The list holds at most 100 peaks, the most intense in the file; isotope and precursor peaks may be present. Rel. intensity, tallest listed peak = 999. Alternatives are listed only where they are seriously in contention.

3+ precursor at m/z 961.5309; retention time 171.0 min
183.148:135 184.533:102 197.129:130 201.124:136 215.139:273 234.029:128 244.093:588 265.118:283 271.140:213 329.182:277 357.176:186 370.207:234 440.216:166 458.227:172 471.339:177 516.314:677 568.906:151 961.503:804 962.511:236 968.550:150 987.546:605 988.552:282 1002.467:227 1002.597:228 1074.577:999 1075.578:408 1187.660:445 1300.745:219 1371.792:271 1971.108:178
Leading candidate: GADLTGATLIGVNLTNALISPATTTPSGKK [90%]
Elemental formula: C125H216N34O43; Mass error: -1.8 ppm; Bond coverage: 9 of 29; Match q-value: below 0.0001; Precursor neutral mass: 2881.571 Da
Annotated peaks: y5 at 516.31, y10 at 987.55, y11 at 1074.58, y12 at 1187.66, y13 at 1300.75, y14 at 1371.79, b3 at 244.09, b4 at 357.18, b5 at 458.23, b5-H2O at 440.22, a4 at 329.18, internal-LT-H2O at 197.13, internal-IS at 201.12, internal-LT at 215.14, internal-GVN at 271.14, internal-PSGK at 370.21, y10 M+1 at 988.55, y11 M+1 at 1075.58

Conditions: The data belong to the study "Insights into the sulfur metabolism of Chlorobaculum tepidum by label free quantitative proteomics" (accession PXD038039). The sample comes from Chlorobaculum tepidum TLS. Conditions of this sample: material: whole cell lysate; time: 20 hours post incubation. The proteins were cleaved with trypsin. Peptide fragmentation: HCD.